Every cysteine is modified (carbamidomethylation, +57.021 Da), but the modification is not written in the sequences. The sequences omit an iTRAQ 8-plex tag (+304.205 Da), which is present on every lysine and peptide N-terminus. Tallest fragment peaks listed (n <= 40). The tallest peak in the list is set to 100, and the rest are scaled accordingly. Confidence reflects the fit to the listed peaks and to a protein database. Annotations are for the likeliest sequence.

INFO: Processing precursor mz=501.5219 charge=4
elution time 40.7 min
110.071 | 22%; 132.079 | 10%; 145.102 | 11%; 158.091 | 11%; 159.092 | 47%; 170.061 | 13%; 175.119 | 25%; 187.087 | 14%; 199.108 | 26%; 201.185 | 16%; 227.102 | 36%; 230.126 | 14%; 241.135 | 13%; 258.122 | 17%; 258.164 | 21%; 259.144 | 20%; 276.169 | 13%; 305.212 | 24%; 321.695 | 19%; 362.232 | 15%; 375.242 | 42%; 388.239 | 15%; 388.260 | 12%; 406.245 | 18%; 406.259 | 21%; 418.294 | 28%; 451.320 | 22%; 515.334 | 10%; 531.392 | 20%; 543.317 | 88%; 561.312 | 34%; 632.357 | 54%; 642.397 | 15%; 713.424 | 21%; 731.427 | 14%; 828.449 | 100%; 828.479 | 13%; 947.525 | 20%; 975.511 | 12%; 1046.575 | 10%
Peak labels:
175.119 y(1)
276.169 y(2)
375.242 y(3)
561.312 y(4)
632.357 y(5)
731.427 y(6)
406.259 b(1)
543.317 b(2)
642.397 b(3)
321.695 b(3)(2+)
713.424 b(4)
828.449 b(5)
975.511 b(6)
1046.575 b(7)
158.091 y(1)-NH3
259.144 y(2)-NH3
515.334 a(2)
947.525 a(6)
199.108 int PE-CO
227.102 int PE
258.122 int AW
110.071 imm. H
159.092 imm. W
305.212 tag ion
Hits:
#1 THVADFAPEVAWVTR | 99%
Modifications: only the fixed ones; Elemental formula: C85[13C]7H139N24[15N]O25; Theoretical neutral mass: 2002.0579 Da; Precursor mass error: +0.3 ppm; Explained intensity: 73%; Cleavages seen: 13 of 14; Protein match: Glutamate--tRNA ligase (EPRS1, A0ABI7W2Q3)

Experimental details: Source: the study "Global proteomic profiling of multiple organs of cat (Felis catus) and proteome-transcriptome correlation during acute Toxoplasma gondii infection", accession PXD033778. Organism: Felis catus. Conditions of this sample: time: 7 days post-infection. The digestion used trypsin. Spectra were acquired on TripleTOF 5600.